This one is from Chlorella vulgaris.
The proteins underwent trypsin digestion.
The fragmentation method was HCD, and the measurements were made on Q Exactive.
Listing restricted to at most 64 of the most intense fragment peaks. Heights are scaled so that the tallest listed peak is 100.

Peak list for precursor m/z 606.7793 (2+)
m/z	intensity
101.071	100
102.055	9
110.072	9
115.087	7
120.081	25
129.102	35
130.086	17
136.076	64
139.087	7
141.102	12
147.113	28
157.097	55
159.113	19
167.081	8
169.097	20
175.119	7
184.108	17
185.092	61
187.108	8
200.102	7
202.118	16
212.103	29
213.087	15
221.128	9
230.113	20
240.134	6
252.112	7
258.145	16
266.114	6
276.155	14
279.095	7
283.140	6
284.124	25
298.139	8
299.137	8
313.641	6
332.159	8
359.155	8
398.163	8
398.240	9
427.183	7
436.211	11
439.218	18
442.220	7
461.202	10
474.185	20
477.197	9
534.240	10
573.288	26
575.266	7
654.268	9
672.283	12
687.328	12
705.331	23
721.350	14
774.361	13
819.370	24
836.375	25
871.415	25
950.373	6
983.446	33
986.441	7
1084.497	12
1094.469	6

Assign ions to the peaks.
* 101.071 = a_1
* 102.055 = imm E
* 120.081 = imm F
* 129.102 = y_1-H2O
* 130.086 = y_1-NH3
* 136.076 = imm Y
* 141.102 = int PA-CO
* 147.113 = y_1
* 169.097 = int PA
* 202.118 = a_2
* 212.103 = b_2-H2O
* 230.113 = b_2
* 258.145 = y_2-H2O
* 276.155 = y_2
* 283.140 = int NPA
* 332.159 = int PAY
* 398.163 = int DNPA
* 439.218 = y_3
* 461.202 = int PAYE
* 534.240 = y_9-NH3(2+)
* 721.350 = y_6
* 836.375 = y_7
* 983.446 = y_8
* 1084.497 = y_9

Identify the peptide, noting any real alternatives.
(cam)-ATFDNPAYEK (good)

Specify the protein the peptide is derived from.
Sedoheptulose-1,7-bisphosphatase, chloroplastic (D9Q98_005810, A0A9D4Z0Y1), residues 260 to 269.

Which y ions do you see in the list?
y1, y2, y3, y6, y7, y8 and y9.